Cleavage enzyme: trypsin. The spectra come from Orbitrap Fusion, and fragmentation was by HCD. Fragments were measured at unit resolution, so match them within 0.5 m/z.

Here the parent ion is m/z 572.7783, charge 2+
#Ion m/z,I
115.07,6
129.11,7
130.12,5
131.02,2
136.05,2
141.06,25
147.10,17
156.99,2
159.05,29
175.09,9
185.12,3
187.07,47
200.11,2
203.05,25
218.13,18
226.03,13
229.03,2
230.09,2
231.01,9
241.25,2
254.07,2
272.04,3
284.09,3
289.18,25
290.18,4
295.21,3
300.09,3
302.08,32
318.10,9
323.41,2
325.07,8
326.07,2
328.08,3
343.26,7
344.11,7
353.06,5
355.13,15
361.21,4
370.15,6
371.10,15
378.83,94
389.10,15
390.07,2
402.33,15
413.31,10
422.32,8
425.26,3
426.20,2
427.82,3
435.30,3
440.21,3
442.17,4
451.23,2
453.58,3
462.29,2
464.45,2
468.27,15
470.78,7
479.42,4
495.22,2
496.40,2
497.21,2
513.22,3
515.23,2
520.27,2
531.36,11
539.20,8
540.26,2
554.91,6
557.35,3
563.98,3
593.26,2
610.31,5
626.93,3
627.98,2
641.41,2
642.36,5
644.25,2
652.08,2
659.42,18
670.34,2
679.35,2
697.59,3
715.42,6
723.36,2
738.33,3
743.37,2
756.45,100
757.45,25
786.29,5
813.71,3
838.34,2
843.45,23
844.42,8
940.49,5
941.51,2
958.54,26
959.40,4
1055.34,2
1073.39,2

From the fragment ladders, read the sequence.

The precursor, m/z 572.7783 with charge state 2+, has neutral mass 1143.542 Da.

y ladder, starting at 19.018 for water plus a proton, read from the C-terminus:
y1 147.10: +128.08 = K/Q
y2 218.13: +71.03 = A
y3 289.18: +71.05 = A
y4 402.33: +113.15 = L/I
y5 531.36: +129.03 = E
y6 659.42: +128.06 = K/Q
y7 756.45: +97.03 = P
y8 843.45: +87.00 = S
y9 958.54: +115.09 = D
What remains between the final y ion and the whole peptide (MH+)? 186.01 = possibly W, or A + D, or E + G, or S + V

b ladder, read from the N-terminal end, beginning with a proton (1.007):
b 187.07: +186.06 = possibly W, or A + D, or E + G, or S + V
b 302.08: +115.01 = D
b 389.10: +87.02 = S
b 743.37: +354.27 = unidentified residues

Result: [gap 186.06]DSP(K/Q)ELAA(K/Q), incomplete where a mass is shown. I and L are not distinguished.

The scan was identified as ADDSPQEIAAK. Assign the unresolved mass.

186.06: AD, 186.064 by calculation
Total: 1143.541 Da calculated, 1143.542 Da from the precursor.

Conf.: 0.99
Ions assigned: y1-H2O at 129.11; y1 at 147.10; a2 at 159.05; b2 at 187.07; y2-H2O at 200.11; y2 at 218.13; b3-H2O at 284.09; y3 at 289.18; b3 at 302.08; a4 at 361.21; b4-H2O at 371.10; y7++ at 378.83; b4 at 389.10; b4 isotope at 390.07; y4 at 402.33; y8-H2O++ at 413.31; y8++ at 422.32; b5-H2O at 468.27; y5-H2O at 513.22; y5 at 531.36; y6-H2O at 641.41; y6-NH3 at 642.36; y6 at 659.42; y7-H2O at 738.33; b7 at 743.37; y7 at 756.45; y7 isotope at 757.45; b8-H2O at 838.34; y8 at 843.45; y8 isotope at 844.42; y9-H2O at 940.49; y9 at 958.54; y9 isotope at 959.40